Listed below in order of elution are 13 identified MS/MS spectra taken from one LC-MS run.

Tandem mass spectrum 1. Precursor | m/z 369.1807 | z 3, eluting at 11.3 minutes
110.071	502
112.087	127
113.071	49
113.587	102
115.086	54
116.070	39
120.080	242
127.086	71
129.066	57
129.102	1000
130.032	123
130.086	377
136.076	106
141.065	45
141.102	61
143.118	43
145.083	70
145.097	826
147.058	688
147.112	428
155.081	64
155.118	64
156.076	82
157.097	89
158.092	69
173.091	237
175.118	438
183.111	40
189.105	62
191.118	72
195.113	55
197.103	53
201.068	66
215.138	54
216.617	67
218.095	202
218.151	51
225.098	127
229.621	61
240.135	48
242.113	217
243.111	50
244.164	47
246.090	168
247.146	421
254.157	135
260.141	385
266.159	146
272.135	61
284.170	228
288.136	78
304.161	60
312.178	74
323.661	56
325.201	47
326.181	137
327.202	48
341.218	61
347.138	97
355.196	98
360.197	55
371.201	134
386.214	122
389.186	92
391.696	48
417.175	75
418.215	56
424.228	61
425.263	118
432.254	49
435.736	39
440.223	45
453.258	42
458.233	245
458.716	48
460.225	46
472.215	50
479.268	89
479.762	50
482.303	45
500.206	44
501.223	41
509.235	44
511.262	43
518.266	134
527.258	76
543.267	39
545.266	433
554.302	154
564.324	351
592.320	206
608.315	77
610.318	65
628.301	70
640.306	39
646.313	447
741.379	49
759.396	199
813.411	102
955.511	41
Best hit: TAC[+71.0371]LTSSSHK (probable, 90%)
Protein match: UPF0688 protein C1orf174 (C1orf174, Q8IYL3)
Location: 40-49
Species: Homo sapiens
Measured neutral mass: 1104.520 Da
Fragment matches: 110.071 = Imm-H, 129.102 = y1-H2O, 130.086 = y1-NH3, 145.097 = a2, 147.112 = y1, 155.081 = b2-H2O, 173.091 = b2, 229.621 = y4^2+, 266.159 = y2-H2O, 284.170 = y2, 323.661 = y6^2+, 347.138 = b3, 371.201 = y3, 389.186 = internal-C[+71.0371]LT, 440.223 = y4-H2O, 458.233 = y4, 458.716 = y8-NH3^2+, 460.225 = b4, 527.258 = y5-H2O, 545.266 = y5, 628.301 = y6-H2O, 646.313 = y6, 741.379 = y7-H2O, 759.396 = y7

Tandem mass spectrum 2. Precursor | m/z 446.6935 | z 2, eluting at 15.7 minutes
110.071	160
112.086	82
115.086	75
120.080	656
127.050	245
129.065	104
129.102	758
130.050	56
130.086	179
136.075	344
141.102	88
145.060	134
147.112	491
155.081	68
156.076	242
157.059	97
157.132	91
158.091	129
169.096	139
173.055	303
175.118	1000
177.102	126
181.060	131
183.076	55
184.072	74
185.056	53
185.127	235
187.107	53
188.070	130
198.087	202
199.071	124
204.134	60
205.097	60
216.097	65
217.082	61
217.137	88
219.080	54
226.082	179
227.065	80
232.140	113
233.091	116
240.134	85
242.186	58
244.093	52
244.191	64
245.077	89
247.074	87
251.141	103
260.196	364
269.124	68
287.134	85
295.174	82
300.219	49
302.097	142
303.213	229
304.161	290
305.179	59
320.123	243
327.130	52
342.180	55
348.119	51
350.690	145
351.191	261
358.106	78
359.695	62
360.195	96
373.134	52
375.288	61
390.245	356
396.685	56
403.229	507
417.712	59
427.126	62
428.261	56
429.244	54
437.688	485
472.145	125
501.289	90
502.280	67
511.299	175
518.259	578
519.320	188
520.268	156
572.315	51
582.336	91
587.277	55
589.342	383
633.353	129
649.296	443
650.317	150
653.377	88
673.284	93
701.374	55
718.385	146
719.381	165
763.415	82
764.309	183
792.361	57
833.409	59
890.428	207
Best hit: QDMDVER (confident, 99%)
Intensity explained: 26%
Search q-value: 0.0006
Protein match: Probable JmjC domain-containing histone demethylation protein 2C (JMJD1C, Q15652)
Location: 1066-1072
Species: Homo sapiens
Measured neutral mass: 891.372 Da
Fragment matches: 112.086 = Imm-R-NH3, 158.091 = y1-NH3, 175.118 = y1, 216.097 = a2, 226.082 = b2-H2O, 227.065 = b2-NH3, 244.093 = b2, 287.134 = y2-NH3, 304.161 = y2, 358.106 = b3-NH3, 403.229 = y3, 437.688 = p-H2O^2+, 472.145 = b4-H2O, 518.259 = y4, 649.296 = y5

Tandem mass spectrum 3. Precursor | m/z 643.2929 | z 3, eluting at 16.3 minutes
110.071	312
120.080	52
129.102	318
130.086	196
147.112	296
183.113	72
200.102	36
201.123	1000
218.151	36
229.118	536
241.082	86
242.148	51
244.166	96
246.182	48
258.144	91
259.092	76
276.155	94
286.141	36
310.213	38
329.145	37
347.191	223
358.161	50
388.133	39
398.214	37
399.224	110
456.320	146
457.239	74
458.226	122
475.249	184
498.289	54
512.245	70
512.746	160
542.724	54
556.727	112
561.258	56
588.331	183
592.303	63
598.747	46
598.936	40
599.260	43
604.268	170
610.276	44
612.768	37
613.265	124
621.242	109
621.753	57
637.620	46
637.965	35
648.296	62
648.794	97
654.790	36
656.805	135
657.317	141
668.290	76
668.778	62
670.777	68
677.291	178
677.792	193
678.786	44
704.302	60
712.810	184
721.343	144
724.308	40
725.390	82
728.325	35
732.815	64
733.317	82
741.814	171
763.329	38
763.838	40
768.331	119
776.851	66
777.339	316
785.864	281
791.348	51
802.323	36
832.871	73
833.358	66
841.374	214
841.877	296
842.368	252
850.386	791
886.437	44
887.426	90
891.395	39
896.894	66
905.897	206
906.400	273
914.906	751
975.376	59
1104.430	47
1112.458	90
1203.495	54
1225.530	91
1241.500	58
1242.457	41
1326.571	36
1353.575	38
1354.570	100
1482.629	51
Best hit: VEEEEERC[+71.0371]QHLQAEK (probable, 90%)
Protein match: Myosin-9 (MYH9, P35579)
Location: 924-938
Species: Homo sapiens
Measured neutral mass: 1926.857 Da
Fragment matches: 110.071 = Imm-H, 129.102 = y1-H2O, 130.086 = y1-NH3, 147.112 = y1, 200.102 = internal-QA, 201.123 = a2, 229.118 = b2, 241.082 = internal-EE-H2O, 242.148 = internal-LQ, 258.144 = y2-H2O, 259.092 = internal-EE, 276.155 = y2, 329.145 = internal-QAE, 347.191 = y3, 358.161 = b3, 388.133 = internal-EEE, 457.239 = y4-H2O, 458.226 = y4-NH3, 475.249 = y4, 588.331 = y5, 592.303 = y9^2+, 610.276 = y14^3+, 637.620 = p-NH3^3+, 670.777 = b10^2+, 721.343 = y11^2+, 725.390 = y6, 785.864 = y12^2+, 791.348 = b12^2+, 841.374 = y13-H2O^2+, 841.877 = y13-NH3^2+, 850.386 = y13^2+, 891.395 = b14^2+, 905.897 = y14-H2O^2+, 906.400 = y14-NH3^2+, 914.906 = y14^2+, 1203.495 = b9

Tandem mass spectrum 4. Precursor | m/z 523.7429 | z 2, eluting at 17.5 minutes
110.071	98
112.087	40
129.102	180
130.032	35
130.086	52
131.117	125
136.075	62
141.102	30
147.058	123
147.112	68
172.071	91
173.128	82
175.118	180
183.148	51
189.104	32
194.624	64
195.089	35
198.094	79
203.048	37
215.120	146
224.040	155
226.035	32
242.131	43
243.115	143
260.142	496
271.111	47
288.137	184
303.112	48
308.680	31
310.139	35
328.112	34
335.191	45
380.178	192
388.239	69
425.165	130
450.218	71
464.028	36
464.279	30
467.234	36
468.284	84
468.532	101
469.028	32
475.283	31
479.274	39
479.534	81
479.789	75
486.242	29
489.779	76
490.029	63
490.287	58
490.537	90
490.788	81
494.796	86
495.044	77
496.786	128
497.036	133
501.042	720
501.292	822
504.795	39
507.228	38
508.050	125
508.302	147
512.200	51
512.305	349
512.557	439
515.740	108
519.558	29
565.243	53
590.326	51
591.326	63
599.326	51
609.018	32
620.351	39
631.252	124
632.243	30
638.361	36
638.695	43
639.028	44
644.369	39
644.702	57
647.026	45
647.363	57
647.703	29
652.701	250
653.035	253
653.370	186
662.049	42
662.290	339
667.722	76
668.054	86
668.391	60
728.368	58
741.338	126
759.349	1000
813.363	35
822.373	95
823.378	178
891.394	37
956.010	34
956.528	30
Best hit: LC[+71.0371]PPDDSTK (probable, 90%)
Protein match: Regulator of nonsense transcripts 3B (UPF3B, Q9BZI7)
Location: 452-460
Species: Homo sapiens
Measured neutral mass: 1045.471 Da
Fragment matches: 129.102 = y1-H2O, 130.086 = y1-NH3, 147.112 = y1, 260.142 = a2, 288.137 = b2, 310.139 = internal-PPD, 328.112 = internal-PDD, 335.191 = y3, 380.178 = y7^2+, 425.165 = internal-PPDD, 450.218 = y4, 512.200 = internal-PPDDS, 565.243 = y5, 662.290 = y6, 741.338 = y7-H2O, 759.349 = y7

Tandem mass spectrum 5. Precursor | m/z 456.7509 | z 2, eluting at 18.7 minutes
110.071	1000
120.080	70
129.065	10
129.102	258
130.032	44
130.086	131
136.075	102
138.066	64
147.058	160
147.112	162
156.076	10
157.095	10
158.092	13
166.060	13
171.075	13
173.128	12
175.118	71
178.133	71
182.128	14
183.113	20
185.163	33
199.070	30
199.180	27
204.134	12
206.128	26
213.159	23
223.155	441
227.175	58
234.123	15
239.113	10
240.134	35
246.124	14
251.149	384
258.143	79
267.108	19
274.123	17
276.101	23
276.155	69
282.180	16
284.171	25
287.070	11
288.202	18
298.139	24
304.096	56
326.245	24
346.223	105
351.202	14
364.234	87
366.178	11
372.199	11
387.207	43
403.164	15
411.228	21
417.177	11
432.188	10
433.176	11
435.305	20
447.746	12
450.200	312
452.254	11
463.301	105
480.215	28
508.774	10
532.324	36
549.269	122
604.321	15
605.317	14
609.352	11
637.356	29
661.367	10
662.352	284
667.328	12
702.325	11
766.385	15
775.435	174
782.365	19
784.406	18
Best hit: HLLVC[+71.0371]EK (probable, 90%)
Protein match: Ribonuclease P protein subunit p40 (RPP40, O75818)
Location: 13-19
Species: Homo sapiens
Measured neutral mass: 911.487 Da
Fragment matches: 110.071 = Imm-H, 129.102 = y1-H2O, 130.086 = y1-NH3, 147.112 = y1, 185.163 = internal-LV-CO, 199.180 = internal-LL-CO, 213.159 = internal-LV, 223.155 = a2, 227.175 = internal-LL, 246.124 = internal-VC[+71.0371]-CO, 251.149 = b2, 258.143 = y2-H2O, 274.123 = internal-VC[+71.0371], 276.101 = internal-C[+71.0371]E-CO, 276.155 = y2, 304.096 = internal-C[+71.0371]E, 326.245 = internal-LLV, 346.223 = b3-H2O, 364.234 = b3, 387.207 = internal-LVC[+71.0371], 403.164 = internal-VC[+71.0371]E, 432.188 = y3-H2O, 433.176 = y3-NH3, 435.305 = a4, 447.746 = p-H2O^2+, 450.200 = y3, 463.301 = b4, 549.269 = y4, 662.352 = y5, 766.385 = b6, 775.435 = y6

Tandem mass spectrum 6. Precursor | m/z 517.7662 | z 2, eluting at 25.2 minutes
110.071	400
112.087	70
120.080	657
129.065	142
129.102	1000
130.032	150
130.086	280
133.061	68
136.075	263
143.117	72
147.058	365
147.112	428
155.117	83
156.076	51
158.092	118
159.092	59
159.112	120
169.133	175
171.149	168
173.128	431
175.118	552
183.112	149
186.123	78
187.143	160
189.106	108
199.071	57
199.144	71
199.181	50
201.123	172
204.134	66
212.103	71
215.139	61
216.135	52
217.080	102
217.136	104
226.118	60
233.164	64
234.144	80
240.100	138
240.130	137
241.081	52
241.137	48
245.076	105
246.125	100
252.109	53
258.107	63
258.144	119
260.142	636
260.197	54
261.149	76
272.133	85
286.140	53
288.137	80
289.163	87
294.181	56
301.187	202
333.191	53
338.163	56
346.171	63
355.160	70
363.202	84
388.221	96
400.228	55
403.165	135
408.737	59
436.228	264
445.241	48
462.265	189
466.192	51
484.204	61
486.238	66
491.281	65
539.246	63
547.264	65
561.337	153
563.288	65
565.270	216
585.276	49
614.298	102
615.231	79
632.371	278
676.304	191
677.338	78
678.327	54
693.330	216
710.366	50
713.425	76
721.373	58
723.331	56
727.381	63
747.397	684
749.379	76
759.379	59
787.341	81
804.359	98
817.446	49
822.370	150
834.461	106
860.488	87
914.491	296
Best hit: C[+71.0371]LDAVVSTR (probable, 90%)
Protein match: Cullin-associated NEDD8-dissociated protein 1 (CAND1, Q86VP6)
Location: 356-364
Species: Homo sapiens
Measured neutral mass: 1033.518 Da
Fragment matches: 112.087 = Imm-R-NH3, 147.058 = a1, 158.092 = y1-NH3, 175.118 = y1, 260.142 = a2, 286.140 = internal-DAV, 288.137 = b2, 346.171 = y3-NH3, 363.202 = y3, 403.165 = b3, 445.241 = y4-NH3, 462.265 = y4, 561.337 = y5, 632.371 = y6, 747.397 = y7, 759.379 = b7, 860.488 = y8

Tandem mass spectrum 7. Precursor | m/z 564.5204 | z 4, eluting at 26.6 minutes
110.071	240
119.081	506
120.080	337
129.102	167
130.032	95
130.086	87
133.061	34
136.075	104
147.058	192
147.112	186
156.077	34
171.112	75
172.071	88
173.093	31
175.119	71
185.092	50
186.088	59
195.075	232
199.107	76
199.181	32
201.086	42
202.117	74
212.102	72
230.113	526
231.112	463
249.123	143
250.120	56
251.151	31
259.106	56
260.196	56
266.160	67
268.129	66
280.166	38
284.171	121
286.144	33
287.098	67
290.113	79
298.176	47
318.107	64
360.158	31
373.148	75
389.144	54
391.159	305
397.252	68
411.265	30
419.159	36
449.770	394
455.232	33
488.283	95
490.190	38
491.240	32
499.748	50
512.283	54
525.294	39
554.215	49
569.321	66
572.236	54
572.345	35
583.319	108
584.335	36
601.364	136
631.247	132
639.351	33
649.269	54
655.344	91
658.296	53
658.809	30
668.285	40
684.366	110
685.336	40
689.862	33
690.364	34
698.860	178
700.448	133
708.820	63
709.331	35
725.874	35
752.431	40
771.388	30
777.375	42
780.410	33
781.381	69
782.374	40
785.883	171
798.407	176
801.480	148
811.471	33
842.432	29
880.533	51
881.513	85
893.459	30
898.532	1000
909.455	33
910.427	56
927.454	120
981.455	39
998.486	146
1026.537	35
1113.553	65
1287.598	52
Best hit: NGDPSTLC[+71.0371]SGDSSRPALLEHK (probable, 90%)
Protein match: Semaphorin-3B (SEMA3B, Q13214)
Location: 559-579
Species: Homo sapiens
Measured neutral mass: 2254.052 Da
Fragment matches: 110.071 = Imm-H, 129.102 = y1-H2O, 130.086 = y1-NH3, 147.112 = y1, 172.071 = b2, 259.106 = a3, 266.160 = y2-H2O, 284.171 = y2, 287.098 = b3, 554.215 = b6-H2O, 569.321 = y10^2+, 655.344 = y12^2+, 668.285 = b7-NH3, 698.860 = y13^2+, 777.375 = y14-NH3^2+, 785.883 = y14^2+, 842.432 = y15^2+, 927.454 = y17-H2O^2+

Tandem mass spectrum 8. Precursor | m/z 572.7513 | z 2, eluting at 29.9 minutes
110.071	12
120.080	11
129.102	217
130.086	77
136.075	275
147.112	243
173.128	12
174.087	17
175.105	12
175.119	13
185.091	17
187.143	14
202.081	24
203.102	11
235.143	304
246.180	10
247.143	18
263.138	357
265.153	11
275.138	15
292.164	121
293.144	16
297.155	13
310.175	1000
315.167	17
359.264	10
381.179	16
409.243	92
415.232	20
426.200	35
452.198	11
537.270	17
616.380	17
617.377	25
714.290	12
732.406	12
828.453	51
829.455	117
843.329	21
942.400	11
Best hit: TTVEDFC[+71.0371]MK (probable, 90%)
Protein match: Developmentally-regulated GTP-binding protein 1 (DRG1, Q9Y295)
Location: 316-324
Species: Homo sapiens
Measured neutral mass: 1143.488 Da
Fragment matches: 120.080 = Imm-F, 129.102 = y1-H2O, 130.086 = y1-NH3, 147.112 = y1, 175.105 = a2, 185.091 = b2-H2O, 203.102 = b2, 452.198 = y3, 714.290 = y5, 843.329 = y6, 942.400 = y7

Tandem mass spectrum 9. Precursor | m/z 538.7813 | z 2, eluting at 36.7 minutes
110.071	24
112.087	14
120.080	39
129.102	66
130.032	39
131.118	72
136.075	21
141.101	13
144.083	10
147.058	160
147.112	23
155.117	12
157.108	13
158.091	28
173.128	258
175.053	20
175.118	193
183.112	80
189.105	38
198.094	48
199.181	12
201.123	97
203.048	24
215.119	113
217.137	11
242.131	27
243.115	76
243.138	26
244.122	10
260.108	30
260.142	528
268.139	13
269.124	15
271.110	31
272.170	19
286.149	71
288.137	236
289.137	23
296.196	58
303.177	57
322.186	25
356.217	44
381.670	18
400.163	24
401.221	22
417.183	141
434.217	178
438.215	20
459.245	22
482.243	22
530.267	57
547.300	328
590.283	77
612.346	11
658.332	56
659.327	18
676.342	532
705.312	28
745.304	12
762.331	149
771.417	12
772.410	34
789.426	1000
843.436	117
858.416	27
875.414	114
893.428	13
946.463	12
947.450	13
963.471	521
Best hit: IC[+71.0371]LEIMQR (probable, 90%)
Protein match: Vigilin (HDLBP, Q00341)
Location: 103-110
Species: Homo sapiens
Measured neutral mass: 1075.548 Da
Fragment matches: 112.087 = Imm-R-NH3, 157.108 = y1-H2O, 158.091 = y1-NH3, 175.118 = y1, 260.108 = internal-MQ, 260.142 = a2, 286.149 = y2-NH3, 288.137 = b2, 303.177 = y2, 356.217 = internal-LEI, 401.221 = b3, 434.217 = y3, 482.243 = y7^2+, 530.267 = b4, 547.300 = y4, 658.332 = y5-H2O, 676.342 = y5, 771.417 = y6-H2O, 789.426 = y6, 963.471 = y7

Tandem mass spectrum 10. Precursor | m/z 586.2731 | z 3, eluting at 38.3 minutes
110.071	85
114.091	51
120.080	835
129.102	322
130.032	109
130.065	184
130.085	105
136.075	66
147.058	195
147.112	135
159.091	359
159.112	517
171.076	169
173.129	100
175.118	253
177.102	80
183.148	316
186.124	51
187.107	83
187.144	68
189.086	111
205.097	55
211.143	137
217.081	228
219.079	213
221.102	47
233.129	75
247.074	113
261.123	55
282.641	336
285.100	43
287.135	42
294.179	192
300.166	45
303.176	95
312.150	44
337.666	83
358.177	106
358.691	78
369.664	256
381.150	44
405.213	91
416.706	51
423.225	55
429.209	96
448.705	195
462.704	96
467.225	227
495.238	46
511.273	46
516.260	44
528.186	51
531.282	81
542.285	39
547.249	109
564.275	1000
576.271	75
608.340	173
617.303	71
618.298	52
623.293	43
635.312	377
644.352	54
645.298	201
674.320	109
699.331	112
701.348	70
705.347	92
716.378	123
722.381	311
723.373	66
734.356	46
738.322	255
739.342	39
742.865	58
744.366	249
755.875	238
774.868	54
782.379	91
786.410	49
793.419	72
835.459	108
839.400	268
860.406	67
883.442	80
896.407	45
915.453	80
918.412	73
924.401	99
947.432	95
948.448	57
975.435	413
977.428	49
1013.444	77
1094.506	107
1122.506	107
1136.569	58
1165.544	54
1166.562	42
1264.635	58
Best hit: DMIREVC[+71.0371]GFAPYER (probable, 90%)
Protein match: Large ribosomal subunit protein eL36 (RPL36, Q9Y3U8)
Location: 42-55
Species: Homo sapiens
Measured neutral mass: 1755.797 Da
Fragment matches: 120.080 = Imm-F, 136.075 = Imm-Y, 175.118 = y1, 177.102 = internal-GF-CO, 205.097 = internal-GF, 219.079 = a2, 233.129 = internal-PY-CO, 247.074 = b2, 261.123 = internal-PY, 282.641 = y4^2+, 287.135 = y2-NH3, 467.225 = y3, 516.260 = b4, 547.249 = y4-NH3, 564.275 = y4, 617.303 = y5-H2O, 635.312 = y5, 645.298 = b5, 699.331 = y11^2+, 744.366 = b6, 755.875 = y12^2+, 782.379 = y6, 839.400 = y7, 918.412 = b7, 975.435 = b8, 1013.444 = y8, 1094.506 = y9-H2O, 1122.506 = b9

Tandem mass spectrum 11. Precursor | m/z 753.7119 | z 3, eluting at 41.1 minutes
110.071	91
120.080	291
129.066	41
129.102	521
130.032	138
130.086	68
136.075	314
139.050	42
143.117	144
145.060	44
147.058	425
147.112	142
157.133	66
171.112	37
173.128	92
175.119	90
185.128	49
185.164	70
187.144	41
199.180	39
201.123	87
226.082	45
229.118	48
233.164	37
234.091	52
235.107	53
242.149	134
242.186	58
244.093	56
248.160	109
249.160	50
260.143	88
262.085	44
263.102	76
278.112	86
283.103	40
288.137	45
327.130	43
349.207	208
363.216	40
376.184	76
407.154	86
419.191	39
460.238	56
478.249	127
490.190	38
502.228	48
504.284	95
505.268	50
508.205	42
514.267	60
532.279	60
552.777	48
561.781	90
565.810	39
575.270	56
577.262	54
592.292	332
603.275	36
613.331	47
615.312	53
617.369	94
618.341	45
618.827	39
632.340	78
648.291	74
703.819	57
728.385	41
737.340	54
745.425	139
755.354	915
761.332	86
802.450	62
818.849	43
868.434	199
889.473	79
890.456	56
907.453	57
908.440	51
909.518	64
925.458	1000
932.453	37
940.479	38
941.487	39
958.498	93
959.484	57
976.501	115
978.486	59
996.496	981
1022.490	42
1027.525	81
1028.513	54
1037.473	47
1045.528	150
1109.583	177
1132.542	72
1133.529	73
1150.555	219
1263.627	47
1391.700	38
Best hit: IKDFLQGSSC[+71.0371]IAGIYNETTK (probable, 90%)
Protein match: Desmoplakin (DSP, P15924)
Location: 2250-2269
Species: Homo sapiens
Measured neutral mass: 2258.114 Da
Fragment matches: 120.080 = Imm-F, 129.066 = internal-AG, 129.102 = y1-H2O, 130.086 = y1-NH3, 136.075 = Imm-Y, 143.117 = internal-GI-CO, 145.060 = internal-GS, 147.112 = y1, 157.133 = internal-IA-CO, 171.112 = internal-GI, 185.128 = internal-IA, 226.082 = internal-NE-H2O, 234.091 = internal-SC[+71.0371]-CO, 235.107 = internal-DF-CO, 242.149 = internal-LQ, 242.186 = b2, 244.093 = internal-NE, 248.160 = y2, 262.085 = internal-SC[+71.0371], 263.102 = internal-DF, 278.112 = internal-YN, 288.137 = y5-NH3^2+, 349.207 = y3, 376.184 = internal-DFL, 407.154 = internal-YNE, 460.238 = y4-H2O, 478.249 = y4, 504.284 = b4, 508.205 = internal-YNET, 575.270 = y5-NH3, 592.292 = y5, 617.369 = b5, 737.340 = y6-H2O, 745.425 = b6, 755.354 = y6, 802.450 = b7, 868.434 = y7, 889.473 = b8, 907.453 = y8-H2O, 908.440 = y8-NH3, 925.458 = y8, 958.498 = b9-H2O, 959.484 = b9-NH3, 976.501 = b9, 978.486 = y9-H2O, 996.496 = y9, 1109.583 = y10, 1132.542 = b10-H2O, 1133.529 = b10-NH3, 1150.555 = b10, 1263.627 = b11, 1391.700 = b13

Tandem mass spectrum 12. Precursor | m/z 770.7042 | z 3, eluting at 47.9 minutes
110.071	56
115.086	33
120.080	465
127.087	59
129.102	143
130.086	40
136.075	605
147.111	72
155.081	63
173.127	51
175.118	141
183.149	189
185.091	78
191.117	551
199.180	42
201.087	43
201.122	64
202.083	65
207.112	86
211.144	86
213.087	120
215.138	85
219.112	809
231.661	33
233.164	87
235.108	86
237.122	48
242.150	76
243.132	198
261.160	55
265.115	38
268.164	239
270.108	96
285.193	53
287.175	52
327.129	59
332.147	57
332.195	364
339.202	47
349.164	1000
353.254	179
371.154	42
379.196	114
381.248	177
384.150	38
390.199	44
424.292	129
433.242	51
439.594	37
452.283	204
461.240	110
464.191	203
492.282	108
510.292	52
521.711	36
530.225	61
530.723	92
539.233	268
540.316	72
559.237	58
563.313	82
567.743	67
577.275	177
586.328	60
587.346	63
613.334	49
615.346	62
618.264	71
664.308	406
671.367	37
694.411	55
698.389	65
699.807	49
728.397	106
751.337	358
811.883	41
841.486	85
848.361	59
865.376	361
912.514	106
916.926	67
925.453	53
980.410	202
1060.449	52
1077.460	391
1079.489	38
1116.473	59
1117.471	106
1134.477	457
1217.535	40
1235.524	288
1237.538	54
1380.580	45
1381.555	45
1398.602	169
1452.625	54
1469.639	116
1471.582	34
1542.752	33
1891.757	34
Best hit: AFLEPLGLAYTGPDNSSIDC[+71.0371]R (probable, 90%)
Protein match: Leukocyte receptor cluster member 8 (LENG8, Q96PV6)
Location: 771-791
Species: Homo sapiens
Measured neutral mass: 2309.091 Da
Fragment matches: 120.080 = Imm-F, 127.087 = internal-GP-CO, 136.075 = Imm-Y, 155.081 = internal-GP, 173.127 = internal-SI-CO, 175.118 = y1, 183.149 = internal-PL-CO, 185.091 = internal-PD-CO, 191.117 = a2, 201.122 = internal-SI, 202.083 = internal-NS, 207.112 = internal-AY-CO, 211.144 = internal-PL, 213.087 = internal-PD, 215.138 = internal-LE-CO, 219.112 = b2, 233.164 = internal-FL-CO, 235.108 = internal-AY, 237.122 = internal-YT-CO, 242.150 = internal-GLA, 243.132 = internal-LE, 261.160 = internal-FL, 265.115 = internal-YT, 268.164 = internal-PLG, 270.108 = internal-GPD, 327.129 = internal-PDN, 332.195 = b3, 349.164 = y2, 371.154 = internal-TGPD, 381.248 = internal-PLGL, 384.150 = internal-GPDN, 390.199 = internal-FLE, 433.242 = a4, 452.283 = internal-PLGLA, 461.240 = b4, 464.191 = y3, 530.225 = y9-H2O^2+, 530.723 = y9-NH3^2+, 539.233 = y9^2+, 559.237 = y10-NH3^2+, 567.743 = y10^2+, 577.275 = y4, 615.346 = internal-PLGLAY, 618.264 = y11^2+, 664.308 = y5, 671.367 = b6, 699.807 = y12^2+, 728.397 = b7, 751.337 = y6, 841.486 = b8, 848.361 = y7-NH3, 865.376 = y7, 912.514 = b9, 916.926 = y17-NH3^2+, 925.453 = y17^2+, 980.410 = y8, 1060.449 = y9-NH3, 1077.460 = y9, 1116.473 = y10-H2O, 1117.471 = y10-NH3, 1134.477 = y10, 1217.535 = y11-H2O, 1235.524 = y11, 1380.580 = y12-H2O, 1381.555 = y12-NH3, 1398.602 = y12, 1452.625 = y13-NH3, 1469.639 = y13, 1542.752 = b15-NH3

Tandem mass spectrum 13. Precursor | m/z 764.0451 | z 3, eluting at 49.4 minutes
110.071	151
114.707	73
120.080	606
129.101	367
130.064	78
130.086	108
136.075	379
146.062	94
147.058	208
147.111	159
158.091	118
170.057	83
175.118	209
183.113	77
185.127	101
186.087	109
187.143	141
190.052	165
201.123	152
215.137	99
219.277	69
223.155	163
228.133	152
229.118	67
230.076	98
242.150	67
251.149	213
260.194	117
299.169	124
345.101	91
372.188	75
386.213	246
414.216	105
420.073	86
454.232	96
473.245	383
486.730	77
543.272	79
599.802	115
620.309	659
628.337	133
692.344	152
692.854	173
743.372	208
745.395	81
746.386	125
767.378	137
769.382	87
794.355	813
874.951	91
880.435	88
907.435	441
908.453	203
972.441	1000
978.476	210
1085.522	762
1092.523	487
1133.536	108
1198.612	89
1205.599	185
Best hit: HLYTLDGGDIINALC[+71.0371]FSPNR (probable, 90%)
Protein match: Small ribosomal subunit protein RACK1 (RACK1, P63244)
Location: 226-245
Species: Homo sapiens
Measured neutral mass: 2289.113 Da
Fragment matches: 110.071 = Imm-H, 120.080 = Imm-F, 136.075 = Imm-Y, 158.091 = y1-NH3, 175.118 = y1, 185.127 = internal-AL, 186.087 = internal-NA, 187.143 = internal-TL-CO, 201.123 = internal-LD-CO, 215.137 = internal-TL, 223.155 = a2, 228.133 = internal-IN, 229.118 = internal-LD, 230.076 = internal-DGG, 251.149 = b2, 299.169 = internal-INA, 345.101 = internal-DGGD, 372.188 = b6^2+, 386.213 = y3, 414.216 = b3, 454.232 = y7^2+, 473.245 = y4, 486.730 = b9^2+, 543.272 = b10^2+, 599.802 = b11^2+, 620.309 = y5, 628.337 = b5, 692.344 = b13^2+, 743.372 = b6, 794.355 = y6, 907.435 = y7, 972.441 = b9, 978.476 = y8, 1085.522 = b10, 1092.523 = y9, 1198.612 = b11, 1205.599 = y10

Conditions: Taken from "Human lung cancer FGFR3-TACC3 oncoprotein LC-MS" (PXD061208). The sample was taken from Homo sapiens. Sample details: strain: A549; material: cell lysate immunoprecipitate; genotype: FGFR3 overexpression; extract: anti-FLAG immunoprecipitation. Enzyme used for proteolysis: trypsin. Run on Orbitrap Exploris 480, fragmented with HCD.